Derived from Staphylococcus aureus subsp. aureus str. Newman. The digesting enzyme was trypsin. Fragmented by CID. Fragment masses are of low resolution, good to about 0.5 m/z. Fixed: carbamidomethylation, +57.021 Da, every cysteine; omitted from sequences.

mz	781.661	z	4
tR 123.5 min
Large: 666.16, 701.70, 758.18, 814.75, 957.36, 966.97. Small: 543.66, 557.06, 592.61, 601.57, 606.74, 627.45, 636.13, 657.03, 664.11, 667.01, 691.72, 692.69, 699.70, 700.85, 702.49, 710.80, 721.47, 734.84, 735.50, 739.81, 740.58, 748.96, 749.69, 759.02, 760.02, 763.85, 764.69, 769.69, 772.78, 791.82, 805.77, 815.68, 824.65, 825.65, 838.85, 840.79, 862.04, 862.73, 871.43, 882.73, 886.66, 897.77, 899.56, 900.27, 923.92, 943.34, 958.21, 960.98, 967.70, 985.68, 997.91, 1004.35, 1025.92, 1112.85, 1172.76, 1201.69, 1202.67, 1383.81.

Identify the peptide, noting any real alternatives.
LLADK(+8)GYLDDVDGLIIAEPTGSGIYYAHK(+8)
Est. probability: 0.99

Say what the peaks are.
y14²⁺ = 758.18 | y15²⁺ = 814.75 | y13²⁺ = 701.70 | y18²⁺ = 957.36 | y12²⁺ = 666.16 | y11²⁺ = 601.57 | b15²⁺ or y15-H2O²⁺ = 805.77 | b14²⁺ or y14-H2O²⁺ = 748.96 | b17²⁺ = 897.77 | y17²⁺ = 899.56 | b12²⁺ = 664.11 | b14-H2O²⁺ = 739.81 | y11 = 1201.69 | y11 13C = 1202.67

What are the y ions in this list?
y11, y12, y13, y14, y15, y17 and y18.